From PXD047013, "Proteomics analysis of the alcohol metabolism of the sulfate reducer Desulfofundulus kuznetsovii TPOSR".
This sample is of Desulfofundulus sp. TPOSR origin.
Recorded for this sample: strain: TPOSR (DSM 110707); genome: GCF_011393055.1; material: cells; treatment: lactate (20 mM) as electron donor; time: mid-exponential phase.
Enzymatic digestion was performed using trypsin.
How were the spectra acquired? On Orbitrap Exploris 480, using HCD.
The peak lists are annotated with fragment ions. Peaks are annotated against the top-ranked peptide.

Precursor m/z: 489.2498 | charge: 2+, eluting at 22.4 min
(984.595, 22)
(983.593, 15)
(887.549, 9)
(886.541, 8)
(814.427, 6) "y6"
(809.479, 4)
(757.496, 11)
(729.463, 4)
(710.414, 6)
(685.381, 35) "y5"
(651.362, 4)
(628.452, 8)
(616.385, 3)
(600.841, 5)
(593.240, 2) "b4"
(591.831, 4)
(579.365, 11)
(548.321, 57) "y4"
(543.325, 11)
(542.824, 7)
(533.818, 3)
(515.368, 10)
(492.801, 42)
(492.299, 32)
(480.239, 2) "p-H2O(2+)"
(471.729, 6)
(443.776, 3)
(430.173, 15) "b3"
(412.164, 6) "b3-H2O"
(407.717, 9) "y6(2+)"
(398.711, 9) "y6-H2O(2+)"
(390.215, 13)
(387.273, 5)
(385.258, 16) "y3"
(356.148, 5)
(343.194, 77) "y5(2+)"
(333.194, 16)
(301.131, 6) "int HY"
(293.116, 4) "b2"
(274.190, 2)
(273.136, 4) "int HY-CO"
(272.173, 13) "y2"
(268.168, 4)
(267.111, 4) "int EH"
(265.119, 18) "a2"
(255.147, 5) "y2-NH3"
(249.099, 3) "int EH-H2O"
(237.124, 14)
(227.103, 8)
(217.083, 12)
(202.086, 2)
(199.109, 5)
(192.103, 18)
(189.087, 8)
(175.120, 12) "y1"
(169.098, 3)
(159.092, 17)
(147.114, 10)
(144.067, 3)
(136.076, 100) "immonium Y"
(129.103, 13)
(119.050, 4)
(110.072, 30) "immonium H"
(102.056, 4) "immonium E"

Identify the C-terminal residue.
Arginine, i.e. R.

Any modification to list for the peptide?
No reportable modification.

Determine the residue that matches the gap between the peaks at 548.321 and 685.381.
The peaks are 137.060 apart, matching histidine (H) with residue mass 137.059.

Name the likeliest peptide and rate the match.
  YEHYLPR: 99%